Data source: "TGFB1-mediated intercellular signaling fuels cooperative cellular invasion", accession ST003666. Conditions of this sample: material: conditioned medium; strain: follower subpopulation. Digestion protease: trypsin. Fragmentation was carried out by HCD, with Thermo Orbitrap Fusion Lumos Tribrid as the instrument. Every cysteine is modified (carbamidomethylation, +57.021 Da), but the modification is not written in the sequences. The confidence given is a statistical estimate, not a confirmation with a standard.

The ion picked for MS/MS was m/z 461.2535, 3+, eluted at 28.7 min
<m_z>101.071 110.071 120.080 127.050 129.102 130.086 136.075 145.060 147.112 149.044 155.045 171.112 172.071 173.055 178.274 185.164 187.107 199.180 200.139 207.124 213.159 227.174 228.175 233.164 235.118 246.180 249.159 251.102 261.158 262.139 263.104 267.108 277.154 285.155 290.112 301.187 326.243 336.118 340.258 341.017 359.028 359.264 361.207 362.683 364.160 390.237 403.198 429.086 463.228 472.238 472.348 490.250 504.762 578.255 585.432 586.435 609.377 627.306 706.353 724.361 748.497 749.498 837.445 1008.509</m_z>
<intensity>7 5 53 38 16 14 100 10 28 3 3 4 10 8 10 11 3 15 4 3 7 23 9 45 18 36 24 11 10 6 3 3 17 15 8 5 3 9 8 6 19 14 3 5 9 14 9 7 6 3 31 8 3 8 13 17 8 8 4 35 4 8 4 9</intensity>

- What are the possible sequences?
  LFIGNLPHEVDK [99%]

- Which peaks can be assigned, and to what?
  y1 at 147.112, y2 at 262.139, y3 at 361.207, y4 at 490.250, y5 at 627.306, y6 at 724.361, y6 2+ at 362.683, y7 at 837.445, y9 at 1008.509, y9 2+ at 504.762, b2 at 261.158, y1-H2O at 129.102, y1-NH3 at 130.086, y4-H2O at 472.238, y6-H2O at 706.353, a2 at 233.164, internal IGN at 285.155, internal PHE at 364.160, internal PHEV at 463.228, internal PHEVD at 578.255, imm(H) at 110.071, imm(F) at 120.080

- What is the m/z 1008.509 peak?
  m/z 1008.509 is labelled y9, which refers to the last 9 residues (GNLPHEVDK), charge 1+.

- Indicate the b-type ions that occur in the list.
  b2.

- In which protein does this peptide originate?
  Ras GTPase-activating protein-binding protein 1 (G3BP1, Q13283), residues 342 to 353.

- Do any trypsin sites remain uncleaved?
  Zero.